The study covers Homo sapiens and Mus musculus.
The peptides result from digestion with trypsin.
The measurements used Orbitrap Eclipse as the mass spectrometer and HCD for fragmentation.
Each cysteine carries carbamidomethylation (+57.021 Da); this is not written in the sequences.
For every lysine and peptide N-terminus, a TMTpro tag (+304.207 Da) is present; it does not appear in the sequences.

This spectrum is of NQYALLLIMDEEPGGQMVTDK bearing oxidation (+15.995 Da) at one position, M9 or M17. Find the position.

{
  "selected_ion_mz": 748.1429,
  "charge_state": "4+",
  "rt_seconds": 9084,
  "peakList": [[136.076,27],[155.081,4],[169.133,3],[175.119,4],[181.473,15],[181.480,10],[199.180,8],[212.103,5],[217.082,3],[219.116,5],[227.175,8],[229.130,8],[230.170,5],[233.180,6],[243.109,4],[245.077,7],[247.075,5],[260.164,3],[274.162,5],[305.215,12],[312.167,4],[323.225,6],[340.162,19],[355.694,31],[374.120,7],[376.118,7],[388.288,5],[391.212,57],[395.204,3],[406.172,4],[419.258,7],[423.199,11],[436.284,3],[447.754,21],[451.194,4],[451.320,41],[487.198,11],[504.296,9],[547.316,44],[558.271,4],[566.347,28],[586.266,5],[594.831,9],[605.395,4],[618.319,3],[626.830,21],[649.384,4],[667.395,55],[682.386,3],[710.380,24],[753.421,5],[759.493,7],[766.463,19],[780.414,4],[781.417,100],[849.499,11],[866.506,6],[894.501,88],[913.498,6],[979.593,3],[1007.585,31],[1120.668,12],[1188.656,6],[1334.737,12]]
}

Result: site M17, NQYALLLIMDEEPGGQM(+15.99)VTDK. The evidence from y(9)++ at 626.830 and y(5) at 913.498 fits M17 and not M9.

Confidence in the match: 99%
Identified fragments:
781.417 → b(4)
894.501 → b(5)
667.395 → y(3)
547.316 → b(2)
451.320 → y(1)
1007.585 → b(6)
566.347 → y(2)
136.076 → immonium Y
710.380 → b(3)
626.830 → y(9)++
766.463 → y(4)
340.162 → int(PGGQ)
1120.668 → b(7)
305.215 → whole tag
487.198 → int(PGGQM(+15.99))
849.499 → y(5)-CH4SO
594.831 → y(9)-CH4SO++
227.175 → int(LL)
199.180 → int(LL-CO)
419.258 → b(1)
245.077 → int(DE)
374.120 → int(DEE)
376.118 → int(MDE)
1188.656 → y(9)-CH4SO
866.506 → a(5)
913.498 → y(5)
753.421 → a(4)
247.075 → int(MD)
586.266 → int(PGGQM(+15.99)V)
212.103 → int(PGG)
243.109 → int(GGQ)
155.081 → int(PG)
649.384 → y(3)-H2O
217.082 → int(TD)
618.319 → y(9)-NH3++
979.593 → a(6)
682.386 → a(3)